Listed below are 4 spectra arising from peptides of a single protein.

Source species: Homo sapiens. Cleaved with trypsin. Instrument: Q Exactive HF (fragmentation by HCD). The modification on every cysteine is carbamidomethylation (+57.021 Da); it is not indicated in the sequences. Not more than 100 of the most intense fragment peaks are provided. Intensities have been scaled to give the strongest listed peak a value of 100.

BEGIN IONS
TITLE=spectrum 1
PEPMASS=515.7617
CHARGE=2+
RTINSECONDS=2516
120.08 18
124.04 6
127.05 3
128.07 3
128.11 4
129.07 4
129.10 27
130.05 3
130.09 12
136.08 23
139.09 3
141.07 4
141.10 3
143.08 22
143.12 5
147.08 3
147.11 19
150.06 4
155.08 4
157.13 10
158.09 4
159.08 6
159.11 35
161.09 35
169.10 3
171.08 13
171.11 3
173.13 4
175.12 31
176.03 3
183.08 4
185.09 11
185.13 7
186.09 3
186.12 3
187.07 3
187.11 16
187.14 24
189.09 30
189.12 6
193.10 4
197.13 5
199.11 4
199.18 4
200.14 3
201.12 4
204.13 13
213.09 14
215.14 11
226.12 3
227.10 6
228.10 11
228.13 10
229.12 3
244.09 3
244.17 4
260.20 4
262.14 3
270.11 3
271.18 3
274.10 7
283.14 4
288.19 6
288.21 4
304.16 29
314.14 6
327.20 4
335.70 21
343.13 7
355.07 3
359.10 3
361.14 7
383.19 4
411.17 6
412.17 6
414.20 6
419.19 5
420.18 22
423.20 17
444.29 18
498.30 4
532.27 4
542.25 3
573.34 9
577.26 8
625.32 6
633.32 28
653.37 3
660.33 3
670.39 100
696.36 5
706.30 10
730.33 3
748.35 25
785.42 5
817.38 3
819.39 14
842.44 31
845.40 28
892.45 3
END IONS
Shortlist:
- STGDPQ(deam)GVIR	99%
Ions assigned:
- y1, 175.12
- y2, 288.21
- y4, 444.29
- y5, 573.34
- y6, 670.39
- y6^2, 335.70
- y7, 785.42
- y8, 842.44
- b2, 189.09
- b4, 361.14
- y1-17, 158.09
- y2-17, 271.18
- b2-18, 171.08
- b3-18, 228.10
- b4-18, 343.13
- a2, 161.09
- int GDP, 270.11
- int TGD, 274.10
- int PQ(deam)GV, 383.19

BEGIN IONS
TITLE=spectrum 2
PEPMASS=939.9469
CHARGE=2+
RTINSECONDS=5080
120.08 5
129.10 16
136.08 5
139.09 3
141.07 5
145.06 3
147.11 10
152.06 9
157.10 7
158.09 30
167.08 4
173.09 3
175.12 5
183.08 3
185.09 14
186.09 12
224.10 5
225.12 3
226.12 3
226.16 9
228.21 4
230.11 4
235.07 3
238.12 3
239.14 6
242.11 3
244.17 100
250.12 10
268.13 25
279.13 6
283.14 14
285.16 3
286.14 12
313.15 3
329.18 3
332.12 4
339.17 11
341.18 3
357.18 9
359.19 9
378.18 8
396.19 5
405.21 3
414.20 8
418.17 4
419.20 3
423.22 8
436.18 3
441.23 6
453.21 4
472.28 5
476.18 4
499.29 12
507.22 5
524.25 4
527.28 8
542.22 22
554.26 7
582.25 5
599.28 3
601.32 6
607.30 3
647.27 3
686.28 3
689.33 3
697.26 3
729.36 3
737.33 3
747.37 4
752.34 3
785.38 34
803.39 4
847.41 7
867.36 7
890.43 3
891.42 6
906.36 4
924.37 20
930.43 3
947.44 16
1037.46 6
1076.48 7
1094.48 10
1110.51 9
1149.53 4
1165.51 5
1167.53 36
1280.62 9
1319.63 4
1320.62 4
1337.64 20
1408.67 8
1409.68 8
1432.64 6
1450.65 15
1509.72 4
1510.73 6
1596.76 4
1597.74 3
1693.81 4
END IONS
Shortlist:
- NAPSTAGLGYGSW(ox)EIDPK	90%
Ions assigned:
- y1, 147.11
- y2, 244.17
- y3, 359.19
- y4, 472.28
- y5, 601.32
- y6, 803.39
- y7, 890.43
- y8, 947.44
- y9, 1110.51
- y10, 1167.53
- y11, 1280.62
- y12, 1337.64
- y13, 1408.67
- y14, 1509.72
- y15, 1596.76
- y16, 1693.81
- y16^2, 847.41
- b2, 186.09
- b3, 283.14
- b7, 599.28
- y1-18, 129.10
- y2-18, 226.16
- y3-18, 341.18
- y6-18, 785.38
- y10-18, 1149.53
- y12-18, 1319.63
- b5-18, 453.21
- b6-18, 524.25
- b7-17, 582.25
- a2, 158.09
- int GS, 145.06
- int PS-28, 157.10
- int PS-18, 167.08
- int TA, 173.09
- int PS, 185.09
- int TAG, 230.11
- int PST-18, 268.13
- int PST, 286.14
- int W(ox)E, 332.12
- int APST, 357.18
- int PSTAG, 414.20
- int GSW(ox)E, 476.18
- int PSTAGL, 527.28
- Imm-Y, 136.08
- y12-18 iso1, 1320.62
- y13 iso1, 1409.68
- y14 iso1, 1510.73

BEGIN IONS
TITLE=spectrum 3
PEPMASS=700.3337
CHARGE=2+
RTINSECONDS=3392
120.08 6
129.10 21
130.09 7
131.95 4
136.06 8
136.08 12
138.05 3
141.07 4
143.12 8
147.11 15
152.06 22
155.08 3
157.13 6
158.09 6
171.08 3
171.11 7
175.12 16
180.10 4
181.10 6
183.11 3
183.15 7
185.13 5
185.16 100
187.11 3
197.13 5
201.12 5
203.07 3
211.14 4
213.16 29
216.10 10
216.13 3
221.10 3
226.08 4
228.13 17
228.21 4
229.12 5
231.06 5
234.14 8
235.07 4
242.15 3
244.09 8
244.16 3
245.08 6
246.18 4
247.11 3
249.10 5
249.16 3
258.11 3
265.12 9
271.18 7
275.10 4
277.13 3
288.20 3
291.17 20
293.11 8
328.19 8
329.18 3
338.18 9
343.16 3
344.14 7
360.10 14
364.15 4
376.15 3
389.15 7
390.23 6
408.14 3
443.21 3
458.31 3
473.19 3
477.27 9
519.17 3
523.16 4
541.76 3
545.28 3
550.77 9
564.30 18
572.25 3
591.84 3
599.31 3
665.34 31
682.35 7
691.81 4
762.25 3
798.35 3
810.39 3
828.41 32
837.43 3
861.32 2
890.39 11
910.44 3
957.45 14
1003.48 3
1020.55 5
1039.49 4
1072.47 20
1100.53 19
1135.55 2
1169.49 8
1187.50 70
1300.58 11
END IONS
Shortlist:
- VLDDEYTSSVGSK	99%
Ions assigned:
- y1, 147.11
- y2, 234.14
- y3, 291.17
- y4, 390.23
- y5, 477.27
- y6, 564.30
- y7, 665.34
- y8, 828.41
- y9, 957.45
- y10, 1072.47
- y11, 1187.50
- y12, 1300.58
- b2, 213.16
- b3, 328.19
- b4, 443.21
- b5, 572.25
- y1-18, 129.10
- y1-17, 130.09
- y2-18, 216.13
- y8-18, 810.39
- y11-18, 1169.49
- a2, 185.16
- int SV, 187.11
- int LD-28, 201.12
- int DD-28, 203.07
- int LD, 229.12
- int DD, 231.06
- int DE, 245.08
- int YT-18, 247.11
- int YT, 265.12
- int EY-18, 275.10
- int EY, 293.11
- int LDD, 344.14
- int DDE, 360.10
- int DEY, 408.14
- int LDDE, 473.19
- int DDEY, 523.16
- Imm-Y, 136.08

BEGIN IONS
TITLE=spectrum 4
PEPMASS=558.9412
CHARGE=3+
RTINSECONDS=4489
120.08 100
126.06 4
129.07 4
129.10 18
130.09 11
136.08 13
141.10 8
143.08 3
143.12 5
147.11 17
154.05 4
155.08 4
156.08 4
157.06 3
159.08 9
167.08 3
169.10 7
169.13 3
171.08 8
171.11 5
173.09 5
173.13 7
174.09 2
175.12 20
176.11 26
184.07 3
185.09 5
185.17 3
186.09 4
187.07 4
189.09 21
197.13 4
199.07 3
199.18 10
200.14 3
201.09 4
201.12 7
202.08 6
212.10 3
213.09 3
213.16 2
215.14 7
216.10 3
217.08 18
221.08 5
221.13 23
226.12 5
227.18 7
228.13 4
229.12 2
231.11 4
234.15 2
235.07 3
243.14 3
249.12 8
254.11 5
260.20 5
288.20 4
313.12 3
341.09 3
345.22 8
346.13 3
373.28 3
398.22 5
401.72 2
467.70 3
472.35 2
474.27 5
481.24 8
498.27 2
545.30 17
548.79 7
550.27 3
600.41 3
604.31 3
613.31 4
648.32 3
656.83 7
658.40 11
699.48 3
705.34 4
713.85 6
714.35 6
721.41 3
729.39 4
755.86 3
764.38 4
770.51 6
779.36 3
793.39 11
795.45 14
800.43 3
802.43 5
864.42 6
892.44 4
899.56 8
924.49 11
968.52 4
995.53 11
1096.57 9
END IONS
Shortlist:
- FTNSETAEHIAQ(deam)GLR	99%
Ions assigned:
- y1, 175.12
- y2, 288.20
- y3, 345.22
- y4, 474.27
- y5, 545.30
- y6, 658.40
- y7, 795.45
- y7^2, 398.22
- y8, 924.49
- y9, 995.53
- y9^2, 498.27
- y10, 1096.57
- y10^2, 548.79
- y11^2, 613.31
- y12^2, 656.83
- y13^2, 713.85
- y14^2, 764.38
- b2, 249.12
- y11-18^2, 604.31
- y13-17^2, 705.34
- y14-17^2, 755.86
- b2-18, 231.11
- a2, 221.13
- int GL-28, 143.12
- int TA-18, 155.08
- int Q(deam)G-28, 159.08
- int GL, 171.11
- int TA, 173.09
- int NS-28, 174.09
- int NS-18, 184.07
- int Q(deam)G, 187.07
- int SE-28, 189.09
- int SE-18, 199.07
- int AE, 201.09
- int NS, 202.08
- int TN, 216.10
- int SE, 217.08
- Imm-F, 120.08
- y13^2 iso1, 714.35

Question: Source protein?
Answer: Tyrosine-protein kinase BTK (BTK, Q06187).

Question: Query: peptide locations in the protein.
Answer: STGDPQGVIR (323-332), NAPSTAGLGYGSWEIDPK (383-400), VLDDEYTSSVGSK (546-558), FTNSETAEHIAQGLR (601-615).

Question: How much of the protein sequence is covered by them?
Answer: 8% of the protein: 56 of 659 residues.